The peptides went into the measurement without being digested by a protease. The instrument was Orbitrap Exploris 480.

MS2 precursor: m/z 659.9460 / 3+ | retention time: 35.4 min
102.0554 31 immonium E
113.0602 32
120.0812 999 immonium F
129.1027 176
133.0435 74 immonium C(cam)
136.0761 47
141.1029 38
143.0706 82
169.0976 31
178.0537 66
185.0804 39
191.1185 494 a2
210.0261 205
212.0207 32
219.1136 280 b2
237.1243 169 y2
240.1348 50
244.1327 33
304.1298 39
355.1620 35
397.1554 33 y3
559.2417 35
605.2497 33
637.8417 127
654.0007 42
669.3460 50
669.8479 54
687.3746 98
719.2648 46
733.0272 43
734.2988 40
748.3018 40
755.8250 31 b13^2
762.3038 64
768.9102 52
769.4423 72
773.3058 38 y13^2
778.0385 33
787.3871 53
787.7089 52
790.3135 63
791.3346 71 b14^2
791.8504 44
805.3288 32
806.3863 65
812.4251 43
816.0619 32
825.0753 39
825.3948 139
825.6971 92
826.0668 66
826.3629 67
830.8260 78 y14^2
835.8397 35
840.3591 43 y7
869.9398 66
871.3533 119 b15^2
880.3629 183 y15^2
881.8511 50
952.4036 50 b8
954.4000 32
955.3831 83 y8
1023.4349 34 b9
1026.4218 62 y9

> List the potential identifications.
AFVDKC[Carbamidomethyl]C[Carbamidomethyl]AADDKEAC[Carbamidomethyl]FA
Assignment confidence: 99%

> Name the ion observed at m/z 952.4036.
mz=952.4036; ion=b8; description=the first 8 residues (AFVDKCCA), charge 1+